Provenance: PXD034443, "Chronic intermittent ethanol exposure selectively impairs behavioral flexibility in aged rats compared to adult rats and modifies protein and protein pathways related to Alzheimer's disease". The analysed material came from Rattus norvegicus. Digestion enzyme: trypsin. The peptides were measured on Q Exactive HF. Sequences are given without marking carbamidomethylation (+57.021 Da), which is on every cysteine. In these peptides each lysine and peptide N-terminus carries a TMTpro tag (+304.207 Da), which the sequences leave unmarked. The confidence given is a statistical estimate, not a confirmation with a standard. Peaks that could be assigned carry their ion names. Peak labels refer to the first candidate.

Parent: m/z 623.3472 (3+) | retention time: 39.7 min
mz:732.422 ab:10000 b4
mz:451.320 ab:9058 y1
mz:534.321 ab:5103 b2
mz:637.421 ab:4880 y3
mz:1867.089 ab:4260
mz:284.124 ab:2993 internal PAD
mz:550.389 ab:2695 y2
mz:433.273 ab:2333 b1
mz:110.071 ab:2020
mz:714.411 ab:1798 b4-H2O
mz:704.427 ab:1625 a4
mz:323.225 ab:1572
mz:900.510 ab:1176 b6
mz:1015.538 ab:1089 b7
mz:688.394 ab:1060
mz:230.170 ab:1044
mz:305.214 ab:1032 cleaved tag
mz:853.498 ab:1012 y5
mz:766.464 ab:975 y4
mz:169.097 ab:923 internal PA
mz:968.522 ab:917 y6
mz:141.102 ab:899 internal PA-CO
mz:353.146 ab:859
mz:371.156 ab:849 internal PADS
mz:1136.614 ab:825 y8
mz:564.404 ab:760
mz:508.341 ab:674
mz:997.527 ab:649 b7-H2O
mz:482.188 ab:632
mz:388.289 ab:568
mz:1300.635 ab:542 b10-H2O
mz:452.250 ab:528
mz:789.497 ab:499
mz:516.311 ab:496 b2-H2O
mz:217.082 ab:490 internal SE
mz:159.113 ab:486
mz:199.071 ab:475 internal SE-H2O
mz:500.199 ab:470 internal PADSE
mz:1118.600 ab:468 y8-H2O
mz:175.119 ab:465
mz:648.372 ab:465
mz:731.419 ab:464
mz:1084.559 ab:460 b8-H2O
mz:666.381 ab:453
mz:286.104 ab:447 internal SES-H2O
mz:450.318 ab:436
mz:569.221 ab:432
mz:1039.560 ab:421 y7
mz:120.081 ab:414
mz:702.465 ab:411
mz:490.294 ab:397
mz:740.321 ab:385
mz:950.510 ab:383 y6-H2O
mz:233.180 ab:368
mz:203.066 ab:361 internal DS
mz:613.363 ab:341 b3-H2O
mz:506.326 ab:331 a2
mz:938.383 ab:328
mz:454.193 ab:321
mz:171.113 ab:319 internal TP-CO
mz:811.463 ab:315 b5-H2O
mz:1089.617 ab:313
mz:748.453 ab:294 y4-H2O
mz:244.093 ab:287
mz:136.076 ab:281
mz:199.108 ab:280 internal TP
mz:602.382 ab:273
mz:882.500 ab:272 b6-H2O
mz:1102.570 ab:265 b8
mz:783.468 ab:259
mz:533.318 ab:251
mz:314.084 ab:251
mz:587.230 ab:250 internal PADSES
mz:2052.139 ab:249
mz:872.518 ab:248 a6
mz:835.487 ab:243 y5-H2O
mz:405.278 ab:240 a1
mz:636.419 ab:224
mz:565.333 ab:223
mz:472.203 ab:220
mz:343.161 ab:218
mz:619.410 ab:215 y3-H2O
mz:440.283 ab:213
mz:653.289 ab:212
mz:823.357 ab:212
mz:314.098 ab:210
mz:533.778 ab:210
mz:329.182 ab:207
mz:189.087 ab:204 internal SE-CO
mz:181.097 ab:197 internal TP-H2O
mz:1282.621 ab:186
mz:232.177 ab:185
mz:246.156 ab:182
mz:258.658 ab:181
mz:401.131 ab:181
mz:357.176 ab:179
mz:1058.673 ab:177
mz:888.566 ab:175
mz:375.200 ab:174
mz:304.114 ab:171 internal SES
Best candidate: QTPTPADSESVK (0.99)
Mods: only the fixed ones
Formula: C68[13C]14H136N16[15N]4O28
Intensity explained: 70%
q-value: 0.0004
Order not fixed by the main ion series: P3-T4